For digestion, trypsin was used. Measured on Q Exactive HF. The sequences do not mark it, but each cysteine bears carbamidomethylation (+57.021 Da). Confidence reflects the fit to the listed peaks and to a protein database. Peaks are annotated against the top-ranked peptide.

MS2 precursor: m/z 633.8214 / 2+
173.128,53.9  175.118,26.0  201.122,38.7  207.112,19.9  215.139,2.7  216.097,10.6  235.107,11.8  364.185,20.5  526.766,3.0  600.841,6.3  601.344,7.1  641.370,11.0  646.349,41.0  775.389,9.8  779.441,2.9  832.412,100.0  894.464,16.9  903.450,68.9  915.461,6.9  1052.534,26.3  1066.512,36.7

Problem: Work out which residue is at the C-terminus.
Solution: Arginine, R.

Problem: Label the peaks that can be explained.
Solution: 175.118 = y1 +R, 646.349 = y6, 775.389 = y7 +E, 832.412 = y8 +G, 903.450 = y9 +A, 1066.512 = y10 +Y, 201.122 = b2 +SL, 364.185 = b3 +Y, 173.128 = a2, 207.112 = YA-CO internal, 235.107 = YA internal

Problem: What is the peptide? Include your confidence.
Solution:
  SLYAGEGTDVVR (99%)

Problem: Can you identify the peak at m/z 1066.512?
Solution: That's y10 at m/z 1066.512, in other words the last 10 residues (YAGEGTDVVR), charge 1+.

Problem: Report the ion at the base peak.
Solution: The identity of the m/z 832.412 peak is y8: the last 8 residues (GEGTDVVR), charge 1+.

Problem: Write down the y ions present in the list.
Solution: y1, y6, y7, y8, y9 and y10.

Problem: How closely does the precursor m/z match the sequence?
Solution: By calculation the m/z is 633.8199, which means an error of +2.4 ppm.